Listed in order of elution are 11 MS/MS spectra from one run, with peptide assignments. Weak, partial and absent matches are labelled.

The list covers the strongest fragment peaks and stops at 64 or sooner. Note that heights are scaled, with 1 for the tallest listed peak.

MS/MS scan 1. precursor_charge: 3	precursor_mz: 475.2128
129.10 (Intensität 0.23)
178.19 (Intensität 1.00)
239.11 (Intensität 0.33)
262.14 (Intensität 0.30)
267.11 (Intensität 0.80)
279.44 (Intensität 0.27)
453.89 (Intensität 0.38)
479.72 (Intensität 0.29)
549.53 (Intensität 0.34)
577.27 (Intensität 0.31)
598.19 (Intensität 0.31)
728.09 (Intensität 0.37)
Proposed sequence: HEPVNHSDM[Oxidation]VDK (0.90)
Annotated peaks:
262.14	y2
267.11	b2
577.27	b5
129.10	y1-H2O
239.11	a2

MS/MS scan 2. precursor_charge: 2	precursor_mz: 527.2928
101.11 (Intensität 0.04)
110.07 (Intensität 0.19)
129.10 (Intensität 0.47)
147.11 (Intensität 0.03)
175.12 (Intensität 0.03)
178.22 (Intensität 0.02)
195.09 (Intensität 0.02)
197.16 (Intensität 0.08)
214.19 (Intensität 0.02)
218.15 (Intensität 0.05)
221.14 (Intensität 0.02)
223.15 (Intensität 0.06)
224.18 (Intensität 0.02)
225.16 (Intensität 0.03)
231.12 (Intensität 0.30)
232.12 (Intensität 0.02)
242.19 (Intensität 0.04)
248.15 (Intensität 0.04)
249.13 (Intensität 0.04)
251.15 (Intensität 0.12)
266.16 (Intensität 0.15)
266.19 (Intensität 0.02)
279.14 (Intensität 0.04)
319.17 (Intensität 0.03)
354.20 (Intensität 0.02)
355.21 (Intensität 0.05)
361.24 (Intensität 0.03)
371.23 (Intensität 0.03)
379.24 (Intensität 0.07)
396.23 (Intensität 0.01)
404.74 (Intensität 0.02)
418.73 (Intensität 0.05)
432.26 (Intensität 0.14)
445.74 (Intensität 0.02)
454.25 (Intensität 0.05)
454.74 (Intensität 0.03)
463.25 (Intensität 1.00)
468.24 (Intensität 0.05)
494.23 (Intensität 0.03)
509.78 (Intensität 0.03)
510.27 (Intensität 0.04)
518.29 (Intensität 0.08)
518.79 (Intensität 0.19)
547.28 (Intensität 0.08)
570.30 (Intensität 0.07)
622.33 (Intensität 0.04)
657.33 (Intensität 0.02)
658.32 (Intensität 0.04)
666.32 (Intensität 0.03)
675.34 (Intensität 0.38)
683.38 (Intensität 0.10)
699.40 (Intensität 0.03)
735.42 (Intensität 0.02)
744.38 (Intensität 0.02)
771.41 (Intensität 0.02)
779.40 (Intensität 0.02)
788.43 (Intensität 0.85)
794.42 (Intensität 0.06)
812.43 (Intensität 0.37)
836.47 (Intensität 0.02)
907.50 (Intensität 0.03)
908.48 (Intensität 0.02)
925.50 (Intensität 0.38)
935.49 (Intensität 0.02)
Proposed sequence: KHLQDLSGR (0.99)
Annotated peaks:
175.12	y1
319.17	y3
432.26	y4
547.28	y5
675.34	y6
788.43	y7
925.50	y8
463.25	y8++
266.16	b2
379.24	b3
622.33	b5
735.42	b6
657.33	y6-H2O
658.32	y6-NH3
771.41	y7-NH3
248.15	b2-H2O
249.13	b2-NH3
361.24	b3-H2O
101.11	a1
518.29	prec-H2O++
518.79	prec-NH3++
223.15	internal-HL-CO
251.15	internal-HL
494.23	internal-HLQD
110.07	imm H
Likely also present: KIEISQHAK [z=2] - y1 147.11, y2 218.15, b2 242.19, y3 355.21, b3 371.23, y5 570.30, y6 683.38, b6 699.40, y7 812.43, b8 907.50

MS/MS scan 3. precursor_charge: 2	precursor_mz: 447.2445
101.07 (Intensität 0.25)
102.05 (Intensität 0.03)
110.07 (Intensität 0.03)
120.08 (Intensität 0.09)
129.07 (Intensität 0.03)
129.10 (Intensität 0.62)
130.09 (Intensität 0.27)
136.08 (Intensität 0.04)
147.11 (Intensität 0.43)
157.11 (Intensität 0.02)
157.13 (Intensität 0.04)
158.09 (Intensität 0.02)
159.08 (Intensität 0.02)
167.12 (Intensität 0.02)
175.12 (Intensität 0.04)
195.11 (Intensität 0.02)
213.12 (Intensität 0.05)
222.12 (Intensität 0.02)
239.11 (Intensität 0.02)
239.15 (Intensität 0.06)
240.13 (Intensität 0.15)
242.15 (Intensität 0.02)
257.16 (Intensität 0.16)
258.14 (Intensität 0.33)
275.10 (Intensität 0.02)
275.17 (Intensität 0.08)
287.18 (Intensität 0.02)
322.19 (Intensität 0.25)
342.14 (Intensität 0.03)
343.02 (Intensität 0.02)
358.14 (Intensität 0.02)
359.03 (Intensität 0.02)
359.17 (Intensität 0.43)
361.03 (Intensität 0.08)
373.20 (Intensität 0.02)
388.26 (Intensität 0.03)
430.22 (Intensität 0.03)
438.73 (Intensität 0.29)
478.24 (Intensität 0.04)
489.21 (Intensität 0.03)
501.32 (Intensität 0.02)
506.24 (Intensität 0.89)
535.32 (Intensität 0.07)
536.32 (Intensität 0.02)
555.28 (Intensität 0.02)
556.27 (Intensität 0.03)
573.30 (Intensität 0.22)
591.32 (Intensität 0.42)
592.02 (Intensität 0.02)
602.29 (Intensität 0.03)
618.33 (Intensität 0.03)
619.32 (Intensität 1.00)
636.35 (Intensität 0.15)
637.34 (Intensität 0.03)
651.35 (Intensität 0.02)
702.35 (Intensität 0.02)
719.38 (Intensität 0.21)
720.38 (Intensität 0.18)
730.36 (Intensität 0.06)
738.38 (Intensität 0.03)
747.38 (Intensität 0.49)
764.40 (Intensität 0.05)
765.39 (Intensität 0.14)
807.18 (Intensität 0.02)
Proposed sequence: RSDFLQK (0.99)
Annotated peaks:
147.11	y1
275.17	y2
388.26	y3
535.32	y4
359.17	b3
506.24	b4
619.32	b5
747.38	b6
129.10	y1-H2O
130.09	y1-NH3
257.16	y2-H2O
258.14	y2-NH3
342.14	b3-NH3
489.21	b4-NH3
602.29	b5-NH3
730.36	b6-NH3
478.24	a4
591.32	a5
719.38	a6
438.73	prec-NH3++
242.15	internal-LQ
101.07	imm Q
120.08	imm F

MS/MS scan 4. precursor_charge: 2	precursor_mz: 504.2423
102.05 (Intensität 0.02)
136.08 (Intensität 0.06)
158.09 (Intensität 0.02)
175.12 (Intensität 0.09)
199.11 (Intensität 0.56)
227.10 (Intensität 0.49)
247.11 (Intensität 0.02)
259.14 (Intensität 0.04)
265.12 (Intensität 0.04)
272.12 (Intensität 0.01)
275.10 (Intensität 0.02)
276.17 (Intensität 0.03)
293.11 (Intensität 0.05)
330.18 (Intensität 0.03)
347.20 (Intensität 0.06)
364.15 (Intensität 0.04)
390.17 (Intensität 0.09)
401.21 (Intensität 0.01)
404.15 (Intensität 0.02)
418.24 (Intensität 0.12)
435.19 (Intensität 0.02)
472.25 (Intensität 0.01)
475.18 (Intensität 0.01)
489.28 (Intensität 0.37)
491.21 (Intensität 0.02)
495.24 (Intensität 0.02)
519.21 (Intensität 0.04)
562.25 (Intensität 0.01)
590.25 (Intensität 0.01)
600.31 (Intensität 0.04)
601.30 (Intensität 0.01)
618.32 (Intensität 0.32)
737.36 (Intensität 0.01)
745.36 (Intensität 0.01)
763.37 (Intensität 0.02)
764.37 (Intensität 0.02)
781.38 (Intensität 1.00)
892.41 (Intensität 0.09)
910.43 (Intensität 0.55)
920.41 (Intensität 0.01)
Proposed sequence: unknown

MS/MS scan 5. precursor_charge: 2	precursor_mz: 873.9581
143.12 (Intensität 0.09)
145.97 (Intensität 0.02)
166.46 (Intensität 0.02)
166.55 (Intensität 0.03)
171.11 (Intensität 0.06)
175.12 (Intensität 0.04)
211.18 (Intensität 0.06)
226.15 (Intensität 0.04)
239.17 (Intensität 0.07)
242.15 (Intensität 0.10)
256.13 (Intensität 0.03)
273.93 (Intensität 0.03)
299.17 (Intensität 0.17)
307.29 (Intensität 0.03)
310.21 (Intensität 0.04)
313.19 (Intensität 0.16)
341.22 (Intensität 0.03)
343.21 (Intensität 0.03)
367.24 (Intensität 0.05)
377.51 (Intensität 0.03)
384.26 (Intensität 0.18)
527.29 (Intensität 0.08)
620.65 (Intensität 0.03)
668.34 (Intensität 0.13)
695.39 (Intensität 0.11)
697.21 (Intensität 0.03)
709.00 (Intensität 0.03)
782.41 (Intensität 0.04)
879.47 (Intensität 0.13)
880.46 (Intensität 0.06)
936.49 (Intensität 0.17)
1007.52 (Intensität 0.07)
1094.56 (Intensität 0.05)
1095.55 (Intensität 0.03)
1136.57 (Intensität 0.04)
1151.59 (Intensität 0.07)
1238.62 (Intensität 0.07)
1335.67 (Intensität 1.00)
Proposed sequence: AVAGLPSGSAGPSPAPSPAR (0.99)
Annotated peaks:
175.12	y1
343.21	y3
527.29	y5
695.39	y7
782.41	y8
879.47	y9
936.49	y10
1007.52	y11
1094.56	y12
1151.59	y13
1238.62	y14
1335.67	y15
668.34	y15++
171.11	b2
242.15	b3
299.17	b4
143.12	a2
256.13	internal-SPA
341.22	internal-VAGL

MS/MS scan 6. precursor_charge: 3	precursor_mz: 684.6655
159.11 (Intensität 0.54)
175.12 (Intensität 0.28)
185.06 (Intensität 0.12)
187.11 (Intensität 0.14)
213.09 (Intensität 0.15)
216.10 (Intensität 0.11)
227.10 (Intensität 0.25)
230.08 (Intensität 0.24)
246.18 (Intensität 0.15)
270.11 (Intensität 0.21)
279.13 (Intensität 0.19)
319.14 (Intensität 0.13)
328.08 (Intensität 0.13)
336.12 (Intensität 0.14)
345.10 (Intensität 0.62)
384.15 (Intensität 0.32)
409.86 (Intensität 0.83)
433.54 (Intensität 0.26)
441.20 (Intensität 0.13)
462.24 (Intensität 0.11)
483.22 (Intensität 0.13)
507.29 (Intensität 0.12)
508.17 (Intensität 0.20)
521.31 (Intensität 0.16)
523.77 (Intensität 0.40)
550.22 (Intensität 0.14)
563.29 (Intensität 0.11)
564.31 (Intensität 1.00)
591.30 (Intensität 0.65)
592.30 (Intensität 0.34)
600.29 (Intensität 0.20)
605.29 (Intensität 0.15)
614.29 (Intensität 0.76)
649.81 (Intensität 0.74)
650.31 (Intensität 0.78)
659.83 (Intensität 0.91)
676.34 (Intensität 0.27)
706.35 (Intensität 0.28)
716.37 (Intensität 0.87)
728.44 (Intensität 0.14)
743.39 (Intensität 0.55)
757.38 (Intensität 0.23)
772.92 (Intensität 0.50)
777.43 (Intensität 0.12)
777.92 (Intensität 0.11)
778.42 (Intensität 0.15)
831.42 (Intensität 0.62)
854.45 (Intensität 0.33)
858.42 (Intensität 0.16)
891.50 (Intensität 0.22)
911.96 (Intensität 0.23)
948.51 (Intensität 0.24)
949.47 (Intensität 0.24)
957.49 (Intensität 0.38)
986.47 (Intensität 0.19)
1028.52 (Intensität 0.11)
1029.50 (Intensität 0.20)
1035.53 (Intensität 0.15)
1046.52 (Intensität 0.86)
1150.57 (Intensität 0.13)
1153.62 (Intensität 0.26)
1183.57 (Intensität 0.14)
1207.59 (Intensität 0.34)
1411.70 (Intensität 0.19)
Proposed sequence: DNDYLLHGHRPPMPSFR (0.99)
Annotated peaks:
175.12	y1
831.42	y7
591.30	y10++
659.83	y11++
716.37	y12++
772.92	y13++
854.45	y14++
911.96	y15++
230.08	b2
345.10	b3
508.17	b4
328.08	b3-NH3

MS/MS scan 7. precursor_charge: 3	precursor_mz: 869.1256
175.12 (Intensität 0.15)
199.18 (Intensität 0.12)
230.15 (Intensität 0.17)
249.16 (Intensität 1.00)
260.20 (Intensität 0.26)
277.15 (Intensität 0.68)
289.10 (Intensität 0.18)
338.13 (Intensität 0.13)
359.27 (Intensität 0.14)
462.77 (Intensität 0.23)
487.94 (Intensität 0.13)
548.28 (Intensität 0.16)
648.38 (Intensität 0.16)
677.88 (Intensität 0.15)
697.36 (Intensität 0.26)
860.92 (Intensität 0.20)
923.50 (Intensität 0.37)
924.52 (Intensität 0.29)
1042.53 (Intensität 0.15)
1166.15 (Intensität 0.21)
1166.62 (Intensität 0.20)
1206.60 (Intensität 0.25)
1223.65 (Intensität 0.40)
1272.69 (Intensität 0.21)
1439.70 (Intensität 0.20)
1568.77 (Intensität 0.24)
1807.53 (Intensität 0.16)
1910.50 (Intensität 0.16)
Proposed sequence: YLLTKPAHIESEGSGVC[Carbamidomethyl]QLYVLK (0.90)
Annotated peaks:
260.20	y2
359.27	y3
923.50	y7
1166.62	y10
1223.65	y11
1439.70	y13
1568.77	y14
277.15	b2
924.52	b8
462.77	b8++
1042.53	b19++
1206.60	y11-NH3
249.16	a2
230.15	internal-TK
289.10	internal-C[Carbamidomethyl]Q
548.28	internal-PAHIE

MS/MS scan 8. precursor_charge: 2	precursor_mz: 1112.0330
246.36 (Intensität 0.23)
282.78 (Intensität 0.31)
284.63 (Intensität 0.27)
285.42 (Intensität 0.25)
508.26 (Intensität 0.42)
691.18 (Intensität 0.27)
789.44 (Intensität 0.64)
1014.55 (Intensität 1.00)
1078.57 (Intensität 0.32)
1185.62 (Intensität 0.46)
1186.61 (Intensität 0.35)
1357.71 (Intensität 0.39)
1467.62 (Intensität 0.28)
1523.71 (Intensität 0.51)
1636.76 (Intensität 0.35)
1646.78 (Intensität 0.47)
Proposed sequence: TVTFQC[Carbamidomethyl]EATGNPQPAIFWR (0.90)
Annotated peaks:
508.26	y3
789.44	y6
1014.55	y8
1185.62	y10
1357.71	y12
1646.78	y14

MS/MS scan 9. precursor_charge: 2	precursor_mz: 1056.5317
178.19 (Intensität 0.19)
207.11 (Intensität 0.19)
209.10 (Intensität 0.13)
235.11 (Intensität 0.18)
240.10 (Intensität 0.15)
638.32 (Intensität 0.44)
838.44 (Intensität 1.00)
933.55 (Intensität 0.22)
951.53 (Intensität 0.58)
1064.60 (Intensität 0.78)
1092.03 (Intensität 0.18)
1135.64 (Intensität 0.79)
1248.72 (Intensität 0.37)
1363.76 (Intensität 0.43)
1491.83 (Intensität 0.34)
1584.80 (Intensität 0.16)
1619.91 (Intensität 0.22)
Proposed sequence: YAEEQQDLALLSISTFQR (0.99)
Annotated peaks:
638.32	y5
838.44	y7
951.53	y8
1064.60	y9
1135.64	y10
1248.72	y11
1363.76	y12
1491.83	y13
1619.91	y14
235.11	b2
207.11	a2

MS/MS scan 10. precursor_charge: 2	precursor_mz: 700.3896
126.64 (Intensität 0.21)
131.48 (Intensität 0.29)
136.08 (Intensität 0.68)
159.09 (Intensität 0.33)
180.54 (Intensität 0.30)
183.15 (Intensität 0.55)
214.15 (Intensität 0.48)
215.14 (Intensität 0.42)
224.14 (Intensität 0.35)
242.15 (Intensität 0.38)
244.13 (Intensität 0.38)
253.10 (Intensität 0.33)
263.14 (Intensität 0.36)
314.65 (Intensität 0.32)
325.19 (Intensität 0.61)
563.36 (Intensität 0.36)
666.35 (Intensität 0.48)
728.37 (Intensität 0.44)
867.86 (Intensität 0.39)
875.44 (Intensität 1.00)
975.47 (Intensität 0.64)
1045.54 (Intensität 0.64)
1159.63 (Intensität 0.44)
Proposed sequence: QLLAVFGGYYIR (0.90)
Annotated peaks:
728.37	y6
875.44	y7
1045.54	y9
242.15	b2
224.14	b2-H2O
214.15	a2
136.08	imm Y

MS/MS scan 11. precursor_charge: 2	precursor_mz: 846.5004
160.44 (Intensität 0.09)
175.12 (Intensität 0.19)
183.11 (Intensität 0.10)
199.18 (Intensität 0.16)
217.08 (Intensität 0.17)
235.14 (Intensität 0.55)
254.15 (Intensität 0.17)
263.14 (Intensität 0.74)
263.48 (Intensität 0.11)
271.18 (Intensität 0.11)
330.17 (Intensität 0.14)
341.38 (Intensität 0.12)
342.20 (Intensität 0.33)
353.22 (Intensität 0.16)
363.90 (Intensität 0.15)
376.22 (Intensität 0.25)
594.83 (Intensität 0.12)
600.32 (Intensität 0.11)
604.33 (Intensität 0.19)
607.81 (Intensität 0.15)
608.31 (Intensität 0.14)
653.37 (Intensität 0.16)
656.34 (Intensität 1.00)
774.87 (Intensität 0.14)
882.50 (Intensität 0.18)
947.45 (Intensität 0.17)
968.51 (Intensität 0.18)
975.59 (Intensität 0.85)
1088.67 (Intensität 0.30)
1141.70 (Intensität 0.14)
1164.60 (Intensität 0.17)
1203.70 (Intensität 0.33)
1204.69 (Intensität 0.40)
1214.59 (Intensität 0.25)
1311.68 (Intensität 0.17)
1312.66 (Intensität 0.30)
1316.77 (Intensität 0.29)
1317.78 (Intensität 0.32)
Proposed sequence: YVILDIPLLFETKK (0.90)
Annotated peaks:
975.59	y8
1088.67	y9
1203.70	y10
263.14	b2
376.22	b3
604.33	b5
1316.77	b11
235.14	a2
342.20	internal-ILD

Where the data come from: The sample under study is from Homo sapiens. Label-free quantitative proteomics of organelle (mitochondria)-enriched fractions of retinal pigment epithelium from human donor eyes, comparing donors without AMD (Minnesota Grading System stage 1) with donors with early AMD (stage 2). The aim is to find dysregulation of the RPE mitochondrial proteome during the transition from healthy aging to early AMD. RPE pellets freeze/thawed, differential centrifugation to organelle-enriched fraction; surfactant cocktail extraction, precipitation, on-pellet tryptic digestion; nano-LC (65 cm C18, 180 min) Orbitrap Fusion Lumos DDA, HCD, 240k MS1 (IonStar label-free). Experimental condition: material: retinal pigment epithelium, organelle-enriched fraction; clinical group: no AMD (Minnesota Grading System stage 1). The peptides result from digestion with trypsin. Instrument: Orbitrap Fusion Lumos.